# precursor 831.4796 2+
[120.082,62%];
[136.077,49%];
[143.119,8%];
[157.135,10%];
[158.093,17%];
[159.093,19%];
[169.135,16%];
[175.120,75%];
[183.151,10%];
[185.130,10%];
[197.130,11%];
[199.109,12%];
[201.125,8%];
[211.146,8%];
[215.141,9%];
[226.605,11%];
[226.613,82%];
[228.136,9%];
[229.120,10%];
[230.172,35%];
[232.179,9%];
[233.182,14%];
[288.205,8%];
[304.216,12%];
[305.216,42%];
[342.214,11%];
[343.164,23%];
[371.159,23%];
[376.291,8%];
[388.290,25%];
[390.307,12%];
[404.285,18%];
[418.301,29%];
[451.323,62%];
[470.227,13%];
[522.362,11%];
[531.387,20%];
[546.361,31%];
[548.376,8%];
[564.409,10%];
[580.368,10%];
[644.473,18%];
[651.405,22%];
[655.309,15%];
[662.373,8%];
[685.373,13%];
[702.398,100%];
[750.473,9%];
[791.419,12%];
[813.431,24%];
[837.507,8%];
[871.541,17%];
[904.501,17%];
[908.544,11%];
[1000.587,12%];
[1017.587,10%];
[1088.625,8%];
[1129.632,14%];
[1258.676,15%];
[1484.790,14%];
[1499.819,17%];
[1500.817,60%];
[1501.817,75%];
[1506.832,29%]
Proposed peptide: (tmtpro)-VEEELLALQTGR
Chance of being right: 0.99
Lower-ranked matches: nothing close
Explained intensity: 20% | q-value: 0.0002 | Neutral mass: 1660.945 Da
Peaks accounted for: 158.093 [y1-NH3]; 175.120 [y1]; 305.216 [whole tag]; 376.291 [a1]; 404.285 [b1]; 662.373 [b3]; 791.419 [b4]; 871.541 [y8]; 904.501 [b5]; 1000.587 [y9]; 1017.587 [b6]; 1088.625 [b7]; 1129.632 [y10]; 1258.676 [y11]

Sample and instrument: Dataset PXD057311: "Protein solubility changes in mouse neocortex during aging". The sample derives from Mus musculus. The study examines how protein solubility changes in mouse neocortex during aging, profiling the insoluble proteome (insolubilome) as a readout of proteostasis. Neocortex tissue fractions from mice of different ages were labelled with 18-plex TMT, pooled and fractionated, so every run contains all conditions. Neocortex tissue fractions run on short gels, in-gel trypsin digestion, TMT 18-plex labelling, pooling, basic pH reverse phase fractionation, nano C18 LC-MS/MS (90 min gradient) in data-dependent HCD mode on an Orbitrap. Sample conditions: run type: fraction series; material: neocortex; fraction: basic pH fraction 54. The protease used was trypsin. Instrument = Orbitrap Exploris 480; fragmentation = HCD.